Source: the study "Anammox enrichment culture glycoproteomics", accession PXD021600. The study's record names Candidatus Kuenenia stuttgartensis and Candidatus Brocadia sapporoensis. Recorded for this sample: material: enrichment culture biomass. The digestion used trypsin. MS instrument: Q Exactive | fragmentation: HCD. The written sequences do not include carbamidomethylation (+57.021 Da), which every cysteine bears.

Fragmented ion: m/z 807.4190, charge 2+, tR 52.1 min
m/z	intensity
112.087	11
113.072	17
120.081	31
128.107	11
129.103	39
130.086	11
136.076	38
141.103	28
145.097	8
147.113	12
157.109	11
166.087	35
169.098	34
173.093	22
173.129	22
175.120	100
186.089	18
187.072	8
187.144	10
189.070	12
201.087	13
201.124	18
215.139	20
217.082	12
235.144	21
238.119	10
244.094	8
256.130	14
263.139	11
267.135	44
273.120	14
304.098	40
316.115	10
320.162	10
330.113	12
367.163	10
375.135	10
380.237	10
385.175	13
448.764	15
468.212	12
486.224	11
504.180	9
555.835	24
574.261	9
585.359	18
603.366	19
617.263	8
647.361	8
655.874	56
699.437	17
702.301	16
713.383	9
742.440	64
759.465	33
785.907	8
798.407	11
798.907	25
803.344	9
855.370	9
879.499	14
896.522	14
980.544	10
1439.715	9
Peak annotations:
y_1 +R: 175.120
y_6: 759.465
y_7 +H: 896.522
y_7(2+): 448.764
y_9(2+) +LT: 555.835
y_11(2+) +AE: 655.874
y_12(2+) +D: 713.383
b_2 +GM: 189.070
b_3 +D: 304.098
b_4 +A: 375.135
b_5 +E: 504.180
b_6 +L: 617.263
b_8 +TH: 855.370
b_13: 1439.715
y_1-18: 157.109
y_6-17: 742.440
y_7-17: 879.499
y_8-17: 980.544
y_11-17(2+): 647.361
precursor-18(2+): 798.407
precursor-17(2+): 798.907
int(PA-28): 141.103
int(PA): 169.098
int(AE-28): 173.093
int(DA): 187.072
int(LT-28): 187.144
int(AE): 201.087
int(LT): 215.139
int(DAE): 316.115
Imm-R-17: 112.087
Imm-F: 120.081
Peptide: GMDAELTHPAIFRR [99%]
PTMs: none | Elemental formula: C70H112N22O20S | Calculated monoisotopic mass: 1612.8144 Da | Error: +5.6 ppm | Matched intensity: 56% | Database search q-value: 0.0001 | From protein: Putative PQQ biosynthesis protein C (pqqC, Q1PYI1) | Protein's organism: Kuenenia stuttgartiensis | Measured neutral mass: 1612.823 Da